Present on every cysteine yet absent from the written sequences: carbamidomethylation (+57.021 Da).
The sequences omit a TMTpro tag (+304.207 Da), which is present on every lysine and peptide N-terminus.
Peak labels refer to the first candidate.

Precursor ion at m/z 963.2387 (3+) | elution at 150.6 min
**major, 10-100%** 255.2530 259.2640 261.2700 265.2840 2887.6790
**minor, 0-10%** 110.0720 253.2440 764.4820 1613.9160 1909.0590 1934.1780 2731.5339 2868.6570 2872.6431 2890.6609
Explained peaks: {"764.4820": "y4", "1613.9160": "b8", "2887.6790": "precursor"}
Proposed peptide: LCFLDKVEPQATIAEIK, low
Measured neutral mass: 2886.694 Da

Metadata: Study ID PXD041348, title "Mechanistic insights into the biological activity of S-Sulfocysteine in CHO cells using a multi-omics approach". Sampled organism(s): Cricetulus griseus. Experimental condition: run type: fraction series; strain: CHO-K1 GS; material: cells; extract: tryptic peptides, high pH reversed-phase fraction; fraction: fraction 4. Proteins were subjected to digestion with trypsin. Instrument of acquisition: timsTOF Pro.